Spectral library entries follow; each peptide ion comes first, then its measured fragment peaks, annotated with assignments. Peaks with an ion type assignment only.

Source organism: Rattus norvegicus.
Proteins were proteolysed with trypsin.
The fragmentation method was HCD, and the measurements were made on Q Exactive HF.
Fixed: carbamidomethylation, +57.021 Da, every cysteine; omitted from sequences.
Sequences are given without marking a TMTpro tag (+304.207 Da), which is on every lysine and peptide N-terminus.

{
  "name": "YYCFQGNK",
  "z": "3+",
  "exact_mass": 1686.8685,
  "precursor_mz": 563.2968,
  "mzs": [120.08, 136.08, 276.13, 305.21, 440.28, 451.32, 468.28, 548.34, 565.36, 603.35, 605.36, 622.38, 631.34, 733.42, 763.38, 791.37],
  "intensities": [100, 33, 4, 27, 16, 20, 64, 2, 7, 10, 2, 21, 34, 5, 12, 19],
  "label": ["F immonium", "Y immonium", "internal FQ", "whole tag", "a1+", "y1+", "b1+", "y2-NH3+", "y2+", "a2+", "y3-NH3+", "y3+", "b2+", "y4-NH3+", "a3+", "b3+"]
}
How sure: near certain, 99%

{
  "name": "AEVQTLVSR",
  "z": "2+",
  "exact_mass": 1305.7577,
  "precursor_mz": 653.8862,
  "mzs": [157.11, 158.09, 175.12, 245.12, 262.15, 305.21, 311.17, 329.18, 339.17, 344.19, 348.26, 357.18, 361.22, 376.25, 442.27, 458.22, 474.30, 477.30, 505.29, 575.35, 604.36, 703.41, 732.42, 802.48, 815.46, 833.47, 931.52, 946.55],
  "intensities": [7, 30, 100, 27, 22, 27, 12, 9, 7, 9, 9, 8, 10, 22, 7, 7, 16, 6, 52, 13, 44, 11, 31, 49, 25, 28, 13, 9],
  "label": ["y1-H2O+", "y1-NH3+", "y1+", "y2-NH3+", "y2+", "whole tag", "internal VQT-H2O", "internal VQT", "internal EVQ-H2O", "y3-NH3+", "a1+", "internal EVQ", "y3+", "b1+", "internal VQTL", "internal EVQT", "y4+", "a2+", "b2+", "y5+", "b3+", "y6+", "b4+", "y7+", "b5-H2O+", "b5+", "y8+", "b6+"]
}
How sure: near certain, 99%

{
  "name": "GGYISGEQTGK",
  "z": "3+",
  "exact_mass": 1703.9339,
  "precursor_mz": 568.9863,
  "mzs": [136.08, 141.07, 145.06, 159.08, 187.07, 254.67, 274.10, 305.21, 360.22, 362.24, 419.26, 451.32, 508.34, 554.33, 582.32, 609.39, 667.41, 695.41, 720.42, 764.43, 782.44, 821.45, 839.46, 968.50],
  "intensities": [11, 7, 8, 8, 15, 3, 7, 22, 5, 11, 27, 28, 53, 36, 100, 23, 10, 23, 5, 4, 11, 3, 11, 5],
  "label": ["Y immonium", "internal TG-H2O", "internal SG", "internal TG", "internal GE", "y2++", "internal SGE", "whole tag", "y4-H2O++", "b1+", "b2+", "y1+", "y2+", "a3+", "b3+", "y3+", "a4+", "b4+", "y4-NH3+", "b5-H2O+", "b5+", "b6-H2O+", "b6+", "b7+"]
}
How sure: near certain, 99%

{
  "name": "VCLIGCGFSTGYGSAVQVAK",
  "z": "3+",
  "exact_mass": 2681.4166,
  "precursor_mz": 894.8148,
  "mzs": [120.08, 136.08, 216.10, 218.06, 228.13, 275.08, 305.21, 376.29, 404.28, 451.32, 522.36, 564.31, 621.43, 677.40, 732.46, 749.48, 790.48, 847.50, 848.55, 1007.53, 1064.55, 1211.62, 1298.65],
  "intensities": [73, 54, 11, 15, 20, 11, 63, 11, 35, 100, 97, 40, 57, 93, 15, 18, 81, 30, 16, 12, 21, 15, 10],
  "label": ["F immonium", "Y immonium", "internal GSA", "internal GC", "internal VQ", "internal GCG", "whole tag", "a1+", "b1+", "y1+", "y2+", "b2+", "y3+", "b3+", "y4-NH3+", "y4+", "b4+", "b5+", "y5+", "b6+", "b7+", "b8+", "b9+"]
}
How sure: near certain, 99%

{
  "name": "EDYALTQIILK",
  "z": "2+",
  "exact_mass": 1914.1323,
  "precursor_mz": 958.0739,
  "mzs": [136.08, 197.13, 215.14, 230.11, 305.21, 325.19, 343.20, 350.13, 406.26, 434.26, 451.32, 456.28, 549.28, 564.40, 677.49, 684.35, 712.35, 755.39, 783.38, 790.57, 868.47, 896.47, 918.63, 979.51, 997.52, 1019.68, 1097.58, 1107.56, 1125.57, 1238.66, 1351.74],
  "intensities": [17, 8, 5, 15, 38, 5, 14, 7, 11, 33, 84, 7, 90, 55, 31, 16, 57, 11, 100, 13, 9, 49, 4, 17, 16, 9, 5, 19, 33, 15, 8],
  "label": ["Y immonium", "internal LT-H2O", "internal LT", "internal TQ", "whole tag", "internal LTQ-H2O", "internal LTQ", "internal DYA", "a1+", "b1+", "y1+", "internal LTQI", "b2+", "y2+", "y3+", "a3+", "b3+", "a4+", "b4+", "y4+", "a5+", "b5+", "y5+", "b6-H2O+", "b6+", "y6+", "a7+", "b7-H2O+", "b7+", "b8+", "b9+"]
}
How sure: near certain, 99%